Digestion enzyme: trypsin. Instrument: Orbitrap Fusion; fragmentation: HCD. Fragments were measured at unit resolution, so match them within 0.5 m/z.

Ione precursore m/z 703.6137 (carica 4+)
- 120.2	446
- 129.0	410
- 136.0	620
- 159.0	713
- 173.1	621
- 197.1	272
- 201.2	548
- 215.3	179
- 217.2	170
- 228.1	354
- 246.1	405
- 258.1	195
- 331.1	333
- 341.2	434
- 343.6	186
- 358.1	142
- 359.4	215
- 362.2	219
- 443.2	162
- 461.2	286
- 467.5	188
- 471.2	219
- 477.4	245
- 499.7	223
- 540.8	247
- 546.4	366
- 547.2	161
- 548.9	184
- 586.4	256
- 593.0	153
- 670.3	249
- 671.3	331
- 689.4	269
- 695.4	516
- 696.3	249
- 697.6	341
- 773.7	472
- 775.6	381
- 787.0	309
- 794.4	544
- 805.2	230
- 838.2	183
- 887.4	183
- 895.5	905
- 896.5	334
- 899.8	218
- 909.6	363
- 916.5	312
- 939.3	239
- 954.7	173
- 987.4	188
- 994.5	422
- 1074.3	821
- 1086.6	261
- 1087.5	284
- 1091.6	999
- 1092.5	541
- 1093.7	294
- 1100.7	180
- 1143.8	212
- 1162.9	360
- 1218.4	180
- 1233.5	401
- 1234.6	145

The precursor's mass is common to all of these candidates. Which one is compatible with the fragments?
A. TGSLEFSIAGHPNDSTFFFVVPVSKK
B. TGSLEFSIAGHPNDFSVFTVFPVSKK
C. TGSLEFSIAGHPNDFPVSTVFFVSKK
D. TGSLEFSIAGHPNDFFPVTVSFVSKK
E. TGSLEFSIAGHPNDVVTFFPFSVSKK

The answer is TGSLEFSIAGHPNDFFPVTVSFVSKK, option D.

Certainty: 99%
Peaks accounted for: immonium F (120.2), y_1-H2O (129.0), b_2 (159.0), b_3-H2O (228.1), b_3 (246.1), y_2-NH3 (258.1), b_4-H2O (341.2), y_3 (362.2), y_4-H2O (443.2), y_4 (461.2), y_10 2+ (546.4), y_6 (695.4), y_6 13C (696.3), y_19 3+ (697.6), y_21 3+ (775.6), y_7 (794.4), y_8 (895.5), y_8 13C (896.5), b_17 2+ (909.6), y_9 (994.5), y_10 (1091.6), y_10 13C (1092.5), y_21 2+ (1162.9)